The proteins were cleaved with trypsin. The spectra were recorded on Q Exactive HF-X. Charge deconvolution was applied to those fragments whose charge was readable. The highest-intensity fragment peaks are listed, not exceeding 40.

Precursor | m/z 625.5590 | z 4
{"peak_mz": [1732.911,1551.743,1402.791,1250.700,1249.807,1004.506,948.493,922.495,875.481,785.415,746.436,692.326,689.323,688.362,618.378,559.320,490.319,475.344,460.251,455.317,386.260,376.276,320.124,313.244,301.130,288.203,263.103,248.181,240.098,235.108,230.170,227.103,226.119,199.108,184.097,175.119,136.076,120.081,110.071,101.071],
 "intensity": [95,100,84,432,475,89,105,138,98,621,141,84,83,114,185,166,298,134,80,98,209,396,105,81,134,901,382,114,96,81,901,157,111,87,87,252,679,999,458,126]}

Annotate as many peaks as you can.
  175.119 y1
  288.203 y2
  460.251 y4
  559.320 y5
  688.362 y6
  785.415 y7
  1402.791 y10
  1732.911 y13
  320.124 b3
  1551.743 b11
  199.108 PE-CO internal
  227.103 PE internal
  235.108 DF-CO internal
  263.103 DF internal
  301.130 YH internal
  455.317 PK[TMT6plex] internal
  618.378 PK[TMT6plex]Y internal
  110.071 imm H
  120.081 imm F
  136.076 imm Y
  230.170 cleaved tag

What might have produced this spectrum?
GDFFYHSENPK[TMT6plex]YPEVGDLR (prob. 99%)

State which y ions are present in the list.
y1, y2, y4, y5, y6, y7, y10 and y13.

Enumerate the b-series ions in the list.
b3 and b11.

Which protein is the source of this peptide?
Transmembrane protein 43 (TMEM43, Q9BTV4), residues 222 to 240.

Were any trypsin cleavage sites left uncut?
Missed cleavages: 1; C-terminal to K11.